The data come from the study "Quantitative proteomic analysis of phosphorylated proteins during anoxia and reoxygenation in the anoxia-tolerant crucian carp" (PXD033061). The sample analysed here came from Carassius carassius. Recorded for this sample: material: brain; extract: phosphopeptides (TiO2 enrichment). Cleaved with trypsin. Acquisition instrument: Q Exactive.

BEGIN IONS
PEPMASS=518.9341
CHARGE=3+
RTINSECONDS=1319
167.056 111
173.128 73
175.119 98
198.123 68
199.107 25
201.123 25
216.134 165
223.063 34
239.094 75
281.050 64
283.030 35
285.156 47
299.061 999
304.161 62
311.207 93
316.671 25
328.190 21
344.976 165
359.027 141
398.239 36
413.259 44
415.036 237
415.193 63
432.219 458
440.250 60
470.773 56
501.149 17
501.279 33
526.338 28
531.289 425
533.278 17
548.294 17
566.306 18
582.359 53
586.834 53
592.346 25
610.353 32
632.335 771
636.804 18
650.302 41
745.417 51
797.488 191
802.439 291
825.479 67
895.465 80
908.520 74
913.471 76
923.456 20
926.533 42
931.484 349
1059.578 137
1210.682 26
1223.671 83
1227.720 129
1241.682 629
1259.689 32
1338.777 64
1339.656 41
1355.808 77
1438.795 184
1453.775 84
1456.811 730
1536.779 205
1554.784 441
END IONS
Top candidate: SKS(+79.97)LKEGLTVQER
Chance of being right: 95%
Alternatives: S(+79.97)KSLKEGLTVQER [5%]
Modified residues: phosphorylation on S3
Molecular formula: C62H112N19O25P
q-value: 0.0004
Neutral mass: 1553.780 Da
Residues whose order the peaks leave open: S1-K2
Annotation (first sequence): 175.119: y1 +R; 304.161: y2 +E; 432.219: y3 +Q; 531.289: y4 +V; 632.335: y5 +T; 316.671: y5(2+); 745.417: y6 +L; 802.439: y7 +G; 931.484: y8 +E; 1059.578: y9 +K; 586.834: y10(2+) +L; 1339.656: y11 +S(+79.97); 216.134: b2 +SK; 923.456: b8; 415.193: y3-NH3; 913.471: y8-H2O; 1241.682: y11-H3PO4; 198.123: b2-H2O; 199.107: b2-NH3; 285.156: b3-H3PO4; 398.239: b4-H3PO4; 526.338: b5-H3PO4; 328.190: b6-H3PO4(2+); 825.479: b8-H3PO4; 926.533: b9-H3PO4; 895.465: a8; 1554.784: parent; 173.128: int TV-CO; 201.123: int TV